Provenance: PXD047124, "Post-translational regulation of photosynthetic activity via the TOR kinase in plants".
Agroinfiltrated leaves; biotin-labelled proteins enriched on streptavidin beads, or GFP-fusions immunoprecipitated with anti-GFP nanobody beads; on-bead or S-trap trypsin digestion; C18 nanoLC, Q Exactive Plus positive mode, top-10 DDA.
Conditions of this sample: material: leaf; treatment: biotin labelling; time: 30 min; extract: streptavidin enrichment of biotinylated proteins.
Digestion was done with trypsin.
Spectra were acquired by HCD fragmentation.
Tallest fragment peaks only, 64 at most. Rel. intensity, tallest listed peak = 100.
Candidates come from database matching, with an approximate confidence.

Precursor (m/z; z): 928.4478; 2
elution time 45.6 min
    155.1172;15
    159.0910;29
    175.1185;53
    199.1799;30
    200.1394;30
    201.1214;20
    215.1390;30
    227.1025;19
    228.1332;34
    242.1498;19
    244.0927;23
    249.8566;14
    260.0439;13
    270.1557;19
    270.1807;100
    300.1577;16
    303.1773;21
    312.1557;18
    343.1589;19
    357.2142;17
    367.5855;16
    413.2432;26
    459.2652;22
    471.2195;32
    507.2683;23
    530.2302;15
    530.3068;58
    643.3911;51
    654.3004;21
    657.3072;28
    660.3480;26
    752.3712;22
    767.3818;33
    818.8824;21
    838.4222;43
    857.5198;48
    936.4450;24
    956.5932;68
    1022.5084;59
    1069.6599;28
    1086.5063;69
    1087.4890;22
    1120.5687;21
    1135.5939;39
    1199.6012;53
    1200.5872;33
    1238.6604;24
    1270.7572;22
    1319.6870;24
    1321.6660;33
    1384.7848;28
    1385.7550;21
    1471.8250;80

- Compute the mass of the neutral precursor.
  Result 1854.881 Da; calc: (m/z − 1.00728) × 2.

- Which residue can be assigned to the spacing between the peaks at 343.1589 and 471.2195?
  The observed gap, 128.0606, agrees with the residue mass of glutamine (Q), 128.0586.

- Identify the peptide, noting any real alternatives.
  1. LNDQWLTM[Oxidation]ALM[Oxidation]GGFAR (prob. 99%)

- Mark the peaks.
  159.0910 [Imm-W], 175.1185 [y1+], 200.1394 [a2+], 228.1332 [b2+], 343.1589 [b3+], 471.2195 [b4+], 507.2683 [y5+], 654.3004 [y6+], 657.3072 [b5+], 752.3712 [b6-H2O+], 767.3818 [y7+], 838.4222 [y8+], 1022.5084 [y10-CH4SO+], 1086.5063 [y10+], 1135.5939 [y11-CH4SO+], 1199.6012 [y11+], 1321.6660 [y12-CH4SO+]

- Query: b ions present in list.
  b2, b3, b4 and b5.

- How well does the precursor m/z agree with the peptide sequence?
  The m/z should be 928.4451 in theory, so the error is +2.9 ppm.

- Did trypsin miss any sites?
  No.

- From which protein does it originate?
  ATP synthase epsilon chain, chloroplastic (atpE, Q3C1J6, Nicotiana sylvestris), residues 53 to 68.